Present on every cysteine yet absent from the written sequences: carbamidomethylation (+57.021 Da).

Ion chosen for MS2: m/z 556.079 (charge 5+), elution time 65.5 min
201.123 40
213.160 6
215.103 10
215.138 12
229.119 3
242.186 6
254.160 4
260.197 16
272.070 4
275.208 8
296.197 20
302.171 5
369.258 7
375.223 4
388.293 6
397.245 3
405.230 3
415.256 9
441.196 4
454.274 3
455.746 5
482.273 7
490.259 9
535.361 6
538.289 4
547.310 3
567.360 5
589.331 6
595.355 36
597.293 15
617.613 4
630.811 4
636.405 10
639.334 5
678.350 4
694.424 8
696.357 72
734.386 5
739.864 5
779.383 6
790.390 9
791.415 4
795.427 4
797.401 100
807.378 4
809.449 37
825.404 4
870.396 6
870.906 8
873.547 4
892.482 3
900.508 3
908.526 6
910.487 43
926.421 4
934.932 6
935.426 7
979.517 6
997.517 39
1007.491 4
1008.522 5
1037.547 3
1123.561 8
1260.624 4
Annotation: b7 at 809.449, b5 at 595.355, y5 at 636.405, y2 at 275.208, b6 at 694.424, y9 at 1123.561, y15 2+ isotope at 935.426, b3 at 369.258, internal-VRPE at 482.273, b8 at 908.526, y4 at 535.361, y3 at 388.293, y15 2+ at 934.932, b2 at 213.160, y12 2+ at 739.864, y8 at 1008.522, a5 at 567.360, y15-NH3 2+ at 926.421, internal-PEVD at 441.196, y10 2+ at 630.811, y10 at 1260.624, b7 2+ at 405.230, b9-H2O at 1037.547
Proposed peptides: {"LVRPEVDVM[Oxidation]CT[Dehydrated]AFHDNEETFLKK": "75%"}

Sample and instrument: The biological source of the sample is Homo sapiens. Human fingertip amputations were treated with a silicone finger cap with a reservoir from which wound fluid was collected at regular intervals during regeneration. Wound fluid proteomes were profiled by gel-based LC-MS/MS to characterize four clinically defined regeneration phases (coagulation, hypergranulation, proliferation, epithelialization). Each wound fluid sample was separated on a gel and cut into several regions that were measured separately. Experimental condition: material: wound fluid; clinical group: fingertip amputation wound; treatment: silicone finger cap. The proteins had been digested by trypsin. Acquisition instrument: Q Exactive HF.